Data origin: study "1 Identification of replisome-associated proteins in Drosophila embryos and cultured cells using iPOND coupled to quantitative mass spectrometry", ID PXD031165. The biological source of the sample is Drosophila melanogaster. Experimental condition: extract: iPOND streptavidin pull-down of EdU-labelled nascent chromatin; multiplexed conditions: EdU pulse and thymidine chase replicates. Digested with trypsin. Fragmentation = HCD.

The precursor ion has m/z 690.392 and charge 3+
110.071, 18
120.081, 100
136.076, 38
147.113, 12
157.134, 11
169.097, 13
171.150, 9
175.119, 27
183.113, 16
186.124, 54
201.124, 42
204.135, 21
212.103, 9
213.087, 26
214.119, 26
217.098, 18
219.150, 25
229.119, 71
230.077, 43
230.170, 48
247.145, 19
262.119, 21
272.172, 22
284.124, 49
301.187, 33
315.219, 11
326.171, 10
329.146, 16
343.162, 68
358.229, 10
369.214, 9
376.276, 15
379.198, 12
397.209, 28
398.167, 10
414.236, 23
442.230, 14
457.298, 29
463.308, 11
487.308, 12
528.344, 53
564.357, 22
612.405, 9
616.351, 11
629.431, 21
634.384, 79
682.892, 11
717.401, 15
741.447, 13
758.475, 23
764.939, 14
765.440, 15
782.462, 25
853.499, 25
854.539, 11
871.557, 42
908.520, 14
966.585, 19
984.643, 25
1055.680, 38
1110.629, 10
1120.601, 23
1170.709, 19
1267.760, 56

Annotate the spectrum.
  175.12 y1 +R
  272.17 y2 +P
  629.43 y3 +K(tmt)
  315.22 y3^2+
  758.48 y4 +E
  871.56 y5 +I
  984.64 y6 +I
  1055.68 y7 +A
  528.34 y7^2+
  1170.71 y8 +D
  1267.76 y9 +P
  634.38 y9^2+
  764.94 y11^2+ +FN
  229.12 b2 +LD
  343.16 b3 +N
  442.23 b4 +V
  612.41 y3-NH3
  741.45 y4-NH3
  854.54 y5-NH3
  682.89 y10-NH3^2+
  201.12 a2
  414.24 a4
  186.12 NV-CO internal
  212.10 NP internal
  213.09 PD internal
  214.12 NV internal
  219.15 VF-CO internal
  230.08 DN internal
  247.15 VF internal
  262.12 FN internal
  284.12 PDA internal
  329.15 DNV internal
  397.21 PDAI internal
  398.17 NPDA internal
  487.31 EK(tmt) internal
  120.08 imm(F)
  230.17 whole tag
  765.44 y11^2+ isotope

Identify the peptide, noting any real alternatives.
LDNVVFNPDAIIEK(tmt)PR, probability 0.99

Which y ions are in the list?
y1, y2, y3, y4, y5, y6, y7, y8, y9 and y11.

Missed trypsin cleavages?
No site was missed.